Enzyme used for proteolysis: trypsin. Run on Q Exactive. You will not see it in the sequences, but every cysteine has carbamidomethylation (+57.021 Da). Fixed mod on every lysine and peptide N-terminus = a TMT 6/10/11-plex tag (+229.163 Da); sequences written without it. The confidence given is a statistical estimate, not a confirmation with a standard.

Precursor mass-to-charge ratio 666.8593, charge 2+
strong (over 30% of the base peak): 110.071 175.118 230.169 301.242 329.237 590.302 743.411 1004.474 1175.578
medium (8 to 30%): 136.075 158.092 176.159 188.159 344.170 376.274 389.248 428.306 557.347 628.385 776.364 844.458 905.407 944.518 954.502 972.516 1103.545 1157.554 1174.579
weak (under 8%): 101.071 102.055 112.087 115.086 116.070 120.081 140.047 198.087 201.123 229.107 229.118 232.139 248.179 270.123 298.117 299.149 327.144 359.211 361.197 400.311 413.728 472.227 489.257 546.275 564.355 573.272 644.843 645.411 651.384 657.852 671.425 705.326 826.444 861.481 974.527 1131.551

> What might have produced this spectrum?
VVEADTQWR, confident

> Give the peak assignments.
* 101.071 = imm Q
* 102.055 = imm E
* 112.087 = imm R-NH3
* 158.092 = y1-NH3
* 175.118 = y1
* 201.123 = int. VE-CO
* 229.118 = int. VE
* 230.169 = tag ion
* 301.242 = a1
* 329.237 = b1
* 344.170 = y2-NH3
* 361.197 = y2
* 400.311 = a2
* 428.306 = b2
* 472.227 = y3-NH3
* 489.257 = y3
* 557.347 = b3
* 573.272 = y4-NH3
* 590.302 = y4
* 628.385 = b4
* 657.852 = p-H2O++
* 705.326 = y5
* 743.411 = b5
* 776.364 = y6
* 826.444 = b6-H2O
* 844.458 = b6
* 905.407 = y7
* 944.518 = a7
* 954.502 = b7-H2O
* 972.516 = b7
* 1004.474 = y8